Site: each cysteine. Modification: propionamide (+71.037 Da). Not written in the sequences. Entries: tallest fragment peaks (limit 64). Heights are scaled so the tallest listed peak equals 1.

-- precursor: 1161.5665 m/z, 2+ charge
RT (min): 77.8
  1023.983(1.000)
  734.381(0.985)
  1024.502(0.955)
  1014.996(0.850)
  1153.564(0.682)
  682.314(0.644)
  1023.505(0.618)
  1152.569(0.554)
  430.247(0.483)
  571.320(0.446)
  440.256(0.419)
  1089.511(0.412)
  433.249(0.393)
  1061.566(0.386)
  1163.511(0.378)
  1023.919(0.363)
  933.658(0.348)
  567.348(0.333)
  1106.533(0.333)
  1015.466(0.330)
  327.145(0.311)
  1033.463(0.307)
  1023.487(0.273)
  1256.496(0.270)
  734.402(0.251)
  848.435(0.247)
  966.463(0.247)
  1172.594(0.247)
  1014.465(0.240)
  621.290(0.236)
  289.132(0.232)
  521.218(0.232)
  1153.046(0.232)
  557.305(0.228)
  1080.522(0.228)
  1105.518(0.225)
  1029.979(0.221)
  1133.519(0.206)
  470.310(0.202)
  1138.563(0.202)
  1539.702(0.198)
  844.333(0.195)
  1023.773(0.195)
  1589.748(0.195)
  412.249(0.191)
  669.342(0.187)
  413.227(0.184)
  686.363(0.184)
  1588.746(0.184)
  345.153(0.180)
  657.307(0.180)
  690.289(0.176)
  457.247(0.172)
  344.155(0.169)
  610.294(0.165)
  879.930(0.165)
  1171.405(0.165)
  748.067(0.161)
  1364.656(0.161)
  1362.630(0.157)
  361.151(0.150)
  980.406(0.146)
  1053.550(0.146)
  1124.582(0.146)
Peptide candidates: not identified

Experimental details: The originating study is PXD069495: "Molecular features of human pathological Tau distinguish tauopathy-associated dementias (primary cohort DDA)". In terms of species, the sample is from Homo sapiens. The sample: material: cerebral cortex; clinical group: chronic traumatic encephalopathy; extract: sarkosyl-insoluble fraction. enzyme=trypsin. Instrument: timsTOF Pro.